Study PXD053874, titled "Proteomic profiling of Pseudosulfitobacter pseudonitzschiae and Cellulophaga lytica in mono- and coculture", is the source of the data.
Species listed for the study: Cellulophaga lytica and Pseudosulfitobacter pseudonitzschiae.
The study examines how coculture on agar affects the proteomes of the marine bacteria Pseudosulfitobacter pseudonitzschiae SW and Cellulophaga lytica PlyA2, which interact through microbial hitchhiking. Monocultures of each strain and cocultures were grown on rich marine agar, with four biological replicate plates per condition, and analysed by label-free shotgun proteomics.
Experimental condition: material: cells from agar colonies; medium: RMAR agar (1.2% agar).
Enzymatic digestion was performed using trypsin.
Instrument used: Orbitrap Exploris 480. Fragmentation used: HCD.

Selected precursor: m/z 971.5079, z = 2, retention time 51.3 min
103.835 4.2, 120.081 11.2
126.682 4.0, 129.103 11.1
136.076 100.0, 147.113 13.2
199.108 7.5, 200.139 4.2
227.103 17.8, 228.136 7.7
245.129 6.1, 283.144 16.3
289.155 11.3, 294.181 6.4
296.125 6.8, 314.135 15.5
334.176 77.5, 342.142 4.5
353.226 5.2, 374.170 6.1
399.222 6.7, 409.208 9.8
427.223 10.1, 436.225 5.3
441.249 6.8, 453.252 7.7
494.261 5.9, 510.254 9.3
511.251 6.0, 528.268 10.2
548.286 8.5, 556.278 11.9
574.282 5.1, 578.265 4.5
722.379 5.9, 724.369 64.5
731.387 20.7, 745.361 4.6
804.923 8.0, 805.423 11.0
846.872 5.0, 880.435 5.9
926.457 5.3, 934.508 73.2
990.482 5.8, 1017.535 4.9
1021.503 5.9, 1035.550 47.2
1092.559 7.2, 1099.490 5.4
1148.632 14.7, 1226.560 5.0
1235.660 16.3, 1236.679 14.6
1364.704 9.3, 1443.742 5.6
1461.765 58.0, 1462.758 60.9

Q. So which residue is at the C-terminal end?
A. Lysine (K)

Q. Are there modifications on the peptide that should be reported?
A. No modifications to list.

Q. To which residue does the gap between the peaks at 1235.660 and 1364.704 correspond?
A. The distance between the peaks is 129.044, which fits the residue mass of glutamate (E), 129.043.

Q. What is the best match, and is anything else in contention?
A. GLYFPESITPLPADFFK - 99%

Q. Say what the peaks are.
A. imm(F) at 120.081; y(1)-18 at 129.103; imm(Y) at 136.076; y(1) at 147.113; int TP at 199.108; int PE at 227.103; int FP at 245.129; y(2) at 294.181; int PES-18 at 296.125; int PES at 314.135; b(3) at 334.176; int FPE at 374.170; int SITP at 399.222; y(3) at 441.249; int PLPAD at 494.261; int PESIT at 528.268; y(4) at 556.278; int PADFF at 578.265; y(13)-18^2+ at 722.379; y(6) at 724.369; y(13)^2+ at 731.387; y(14)^2+ at 804.923; y(14)^2+ isotope at 805.423; y(8) at 934.508; b(9)-18 at 990.482; y(9)-18 at 1017.535; y(9) at 1035.550; y(10) at 1148.632; y(11) at 1235.660; y(12) at 1364.704; y(13)-18 at 1443.742; y(13) at 1461.765; y(13) isotope at 1462.758

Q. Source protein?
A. Threonine synthase (Celly_0286, F0RH83, Cellulophaga lytica), residues 28 to 44.